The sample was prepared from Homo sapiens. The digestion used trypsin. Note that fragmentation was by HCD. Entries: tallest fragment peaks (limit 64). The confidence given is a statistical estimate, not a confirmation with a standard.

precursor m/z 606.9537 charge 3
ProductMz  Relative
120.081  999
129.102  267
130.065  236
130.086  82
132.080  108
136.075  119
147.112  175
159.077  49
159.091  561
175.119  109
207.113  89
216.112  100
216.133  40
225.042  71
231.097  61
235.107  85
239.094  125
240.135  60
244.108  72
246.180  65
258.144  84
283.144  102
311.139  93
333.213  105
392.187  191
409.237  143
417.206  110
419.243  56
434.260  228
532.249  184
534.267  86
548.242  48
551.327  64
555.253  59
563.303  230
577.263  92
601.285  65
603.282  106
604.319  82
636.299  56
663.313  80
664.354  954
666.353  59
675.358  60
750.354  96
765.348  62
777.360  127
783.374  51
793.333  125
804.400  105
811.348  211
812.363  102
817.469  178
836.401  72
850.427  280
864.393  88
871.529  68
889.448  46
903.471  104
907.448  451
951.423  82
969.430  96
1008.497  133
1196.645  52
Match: FSKEN(+0.98)GFTGWTETSVK - 99%
PTMs: deamidation on N5; Precursor mass error: -4.4 ppm; Intensity explained: 60%; Species: Homo sapiens; Observed mass: 1817.839 Da; Residues whose order the peaks leave open: K3-F7
Annotation: {"120.081": "imm F", "129.102": "y1-H2O", "130.086": "y1-NH3", "147.112": "y1", "159.077": "int(TG)", "159.091": "imm W", "207.113": "a2", "216.112": "int(GW-CO)", "216.133": "int(SK)", "231.097": "int(TE)", "235.107": "b2", "240.135": "int(KE-H2O)", "244.108": "int(GW)", "246.180": "y2", "258.144": "int(KE)", "333.213": "y3", "417.206": "y7-NH3++", "434.260": "y4", "563.303": "y5", "601.285": "precursor-NH3+++", "664.354": "y6", "836.401": "y15++", "850.427": "y7", "907.448": "y8", "951.423": "b9-H2O", "969.430": "b9", "1008.497": "y9"}